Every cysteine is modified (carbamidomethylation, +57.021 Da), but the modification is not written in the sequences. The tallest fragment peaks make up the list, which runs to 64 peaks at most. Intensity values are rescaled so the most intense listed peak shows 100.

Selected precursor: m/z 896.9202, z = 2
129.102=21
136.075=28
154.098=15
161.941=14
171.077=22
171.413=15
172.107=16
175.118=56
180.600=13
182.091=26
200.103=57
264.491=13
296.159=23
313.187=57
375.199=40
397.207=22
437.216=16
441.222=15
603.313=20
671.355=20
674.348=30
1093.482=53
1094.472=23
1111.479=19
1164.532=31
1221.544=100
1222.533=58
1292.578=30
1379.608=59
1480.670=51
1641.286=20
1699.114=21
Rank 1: QAITSAGAGCMAALDAER
Confidence: 99%
Mass error: +0.8 ppm | Intensity explained: 67% | Cleavages seen: 11 of 17 | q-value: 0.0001
Marked peaks:
  1221.544 y12
  1379.608 y14
  313.187 b3
  200.103 b2
  175.118 y1
  1093.482 y10
  1480.670 y15
  375.199 y3
  1164.532 y11
  1292.578 y13
  674.348 y6
  182.091 b2-H2O
  296.159 b3-NH3
  397.207 b4-NH3
  603.313 y5
  172.107 a2

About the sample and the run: The peptides come from proteins digested with trypsin. Spectra from Q Exactive, fragmentation method HCD.